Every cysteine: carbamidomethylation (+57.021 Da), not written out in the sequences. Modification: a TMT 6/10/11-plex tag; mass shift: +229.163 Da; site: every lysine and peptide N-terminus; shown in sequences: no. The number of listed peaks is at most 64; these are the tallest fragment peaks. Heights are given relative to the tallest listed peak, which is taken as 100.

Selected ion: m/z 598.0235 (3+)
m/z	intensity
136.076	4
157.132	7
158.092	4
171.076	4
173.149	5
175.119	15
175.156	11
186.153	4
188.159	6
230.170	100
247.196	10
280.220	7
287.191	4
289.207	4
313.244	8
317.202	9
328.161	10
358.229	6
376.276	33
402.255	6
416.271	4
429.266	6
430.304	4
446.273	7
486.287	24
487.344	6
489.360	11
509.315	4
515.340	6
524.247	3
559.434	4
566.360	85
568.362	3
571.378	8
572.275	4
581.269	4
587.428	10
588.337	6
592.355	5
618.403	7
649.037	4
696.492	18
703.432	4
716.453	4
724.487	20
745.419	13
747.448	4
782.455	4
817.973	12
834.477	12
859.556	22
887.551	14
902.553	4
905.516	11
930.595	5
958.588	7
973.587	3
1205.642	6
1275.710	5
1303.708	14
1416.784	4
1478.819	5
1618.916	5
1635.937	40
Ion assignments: immonium Y = 136.076; cleaved tag = 230.170; y1 = 376.276; y2 = 489.360; a1 = 559.434; b1 = 587.428; y3 = 618.403; a2 = 696.492; b2 = 724.487; y4 = 747.448; y5 = 834.477; a3 = 859.556; b3 = 887.551; y6 = 905.516; a4 = 930.595; b4 = 958.588; y8 = 1205.642; a7 = 1275.710; b7 = 1303.708; b8 = 1416.784
Putative peptide: KHYASEEIK [99%]
Mods: only the fixed ones
Share of listed intensity explained: 44%
Bonds covered: 8 of 8
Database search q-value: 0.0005
Protein's organism: Mus musculus
Neutral mass: 1791.049 Da

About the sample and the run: In terms of species, the sample is from Mus musculus. Experimental condition: strain: C57BL/6J; genotype: wild type. Peptides were generated by digestion with trypsin. Instrument: Orbitrap Fusion Lumos.